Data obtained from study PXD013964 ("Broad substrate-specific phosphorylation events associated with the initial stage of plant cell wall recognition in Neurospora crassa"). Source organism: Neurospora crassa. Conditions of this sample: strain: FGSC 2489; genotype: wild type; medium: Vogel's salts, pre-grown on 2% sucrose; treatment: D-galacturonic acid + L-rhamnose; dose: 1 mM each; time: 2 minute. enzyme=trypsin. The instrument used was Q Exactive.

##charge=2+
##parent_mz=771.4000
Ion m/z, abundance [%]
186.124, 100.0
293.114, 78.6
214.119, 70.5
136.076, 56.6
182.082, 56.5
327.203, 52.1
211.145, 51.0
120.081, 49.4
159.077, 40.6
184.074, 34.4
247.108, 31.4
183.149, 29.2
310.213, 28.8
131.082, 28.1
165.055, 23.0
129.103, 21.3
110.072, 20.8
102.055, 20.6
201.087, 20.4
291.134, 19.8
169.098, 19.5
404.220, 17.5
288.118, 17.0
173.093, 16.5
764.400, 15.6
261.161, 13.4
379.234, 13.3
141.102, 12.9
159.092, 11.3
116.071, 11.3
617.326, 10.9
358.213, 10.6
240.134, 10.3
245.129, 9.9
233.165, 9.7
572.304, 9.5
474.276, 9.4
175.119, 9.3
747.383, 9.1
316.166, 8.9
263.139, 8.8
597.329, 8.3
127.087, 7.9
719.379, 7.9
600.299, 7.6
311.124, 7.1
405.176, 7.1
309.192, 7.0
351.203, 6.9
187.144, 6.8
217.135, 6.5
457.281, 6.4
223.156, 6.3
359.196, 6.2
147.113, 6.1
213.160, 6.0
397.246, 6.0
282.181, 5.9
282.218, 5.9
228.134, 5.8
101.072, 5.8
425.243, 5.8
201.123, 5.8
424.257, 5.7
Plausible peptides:
#1 NVLFE[+14.0157]FPLVSAEY (0.90)
Mods: methylation on E5 | Molecular formula: C75H108N14O21 | Calculated monoisotopic mass: 1540.7813 Da | Intensity explained: 72% | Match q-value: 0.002 | Protein's organism: Neurospora crassa | Order not fixed by the main ion series: N1-V2, P7-A11
Fragment annotation:
ion	m/z
imm E	102.055
imm F	120.081
internal SA-CO	131.082
imm Y	136.076
internal SA	159.077
internal AE-CO	173.093
y1	182.082
internal PL-CO	183.149
a2	186.124
internal AE	201.087
internal PL	211.145
internal VL	213.160
b2	214.119
internal FP-CO	217.135
internal LF-CO	233.165
internal FP	245.129
internal LF	261.161
internal FE[+14.0157]-CO	263.139
internal SAE	288.118
internal FE[+14.0157]	291.134
y2-H2O	293.114
b3-H2O	309.192
internal PLV	310.213
y2	311.124
b3	327.203
internal FPL	358.213
internal PLVS	397.246
internal LFE[+14.0157]	404.220
internal FPLV	457.281
b4	474.276
internal PLVSAE	597.329
b5-NH3	600.299
b5	617.326
b6	764.400